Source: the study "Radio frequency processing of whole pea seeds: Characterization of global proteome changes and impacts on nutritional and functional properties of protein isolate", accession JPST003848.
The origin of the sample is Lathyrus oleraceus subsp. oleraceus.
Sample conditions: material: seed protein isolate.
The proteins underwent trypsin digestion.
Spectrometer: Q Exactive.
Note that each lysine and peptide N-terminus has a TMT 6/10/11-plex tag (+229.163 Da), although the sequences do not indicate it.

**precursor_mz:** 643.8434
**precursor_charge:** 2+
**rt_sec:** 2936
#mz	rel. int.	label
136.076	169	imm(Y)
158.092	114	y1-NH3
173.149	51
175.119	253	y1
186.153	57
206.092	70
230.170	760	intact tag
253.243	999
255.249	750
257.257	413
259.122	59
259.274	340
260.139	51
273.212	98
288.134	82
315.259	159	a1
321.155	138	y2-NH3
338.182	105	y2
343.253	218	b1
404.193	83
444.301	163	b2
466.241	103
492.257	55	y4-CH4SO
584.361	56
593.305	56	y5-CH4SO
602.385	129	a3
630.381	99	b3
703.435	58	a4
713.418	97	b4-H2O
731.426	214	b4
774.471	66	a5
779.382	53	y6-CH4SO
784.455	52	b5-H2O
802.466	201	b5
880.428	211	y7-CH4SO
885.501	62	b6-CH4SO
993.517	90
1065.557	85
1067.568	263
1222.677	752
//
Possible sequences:
  LTWTAM[Oxidation]YR 0.99
Modified residues: oxidation on M6
Chemical formula: C56[13C]4H92N13[15N]O15S
Error: +2.4 ppm
Explained intensity: 44%
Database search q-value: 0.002
Order not fixed by the main ion series: none